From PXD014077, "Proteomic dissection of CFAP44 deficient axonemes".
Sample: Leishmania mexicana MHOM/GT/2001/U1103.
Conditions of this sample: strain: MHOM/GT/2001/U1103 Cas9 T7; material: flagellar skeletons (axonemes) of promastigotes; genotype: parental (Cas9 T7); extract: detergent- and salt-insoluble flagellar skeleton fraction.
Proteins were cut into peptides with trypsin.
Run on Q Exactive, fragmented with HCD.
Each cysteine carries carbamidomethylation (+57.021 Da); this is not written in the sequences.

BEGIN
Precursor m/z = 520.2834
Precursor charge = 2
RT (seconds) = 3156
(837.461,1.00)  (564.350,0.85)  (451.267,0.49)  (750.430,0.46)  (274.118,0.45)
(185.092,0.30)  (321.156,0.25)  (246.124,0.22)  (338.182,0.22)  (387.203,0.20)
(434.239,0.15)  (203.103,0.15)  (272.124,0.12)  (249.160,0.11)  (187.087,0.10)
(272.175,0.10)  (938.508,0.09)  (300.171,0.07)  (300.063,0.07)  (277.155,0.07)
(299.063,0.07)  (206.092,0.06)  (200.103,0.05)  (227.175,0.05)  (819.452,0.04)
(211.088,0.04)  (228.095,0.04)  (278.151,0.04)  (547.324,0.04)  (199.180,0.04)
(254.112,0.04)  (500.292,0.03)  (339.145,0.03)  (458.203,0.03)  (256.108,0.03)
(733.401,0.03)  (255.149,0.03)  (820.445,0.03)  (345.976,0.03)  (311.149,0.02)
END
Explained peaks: 338.182 y2 +YR; 451.267 y3 +L; 564.350 y4 +I; 750.430 y5 +W; 837.461 y6 +S; 938.508 y7 +T; 203.103 b2 +TT; 321.156 y2-NH3; 434.239 y3-NH3; 547.324 y4-NH3; 733.401 y5-NH3; 819.452 y6-H2O; 185.092 b2-H2O; 272.124 b3-H2O; 458.203 b4-H2O; 199.180 IL-CO internal; 227.175 IL internal; 246.124 SW-CO internal; 249.160 LY-CO internal; 256.108 SW-H2O internal; 272.175 WI-CO internal; 274.118 SW internal; 277.155 LY internal; 300.171 WI internal; 387.203 SWI internal
Ranking:
1. TTSWILYR, very strong
Mods: none
Calculated mass: 1038.5498 Da
Mass error: +2.3 ppm
Source protein: Dynein heavy chain (LMXM_28_0610, E9AZM2)
Taxon: Leishmania mexicana
Precursor neutral mass: 1038.552 Da
Residues whose order the peaks leave open: Y7-R8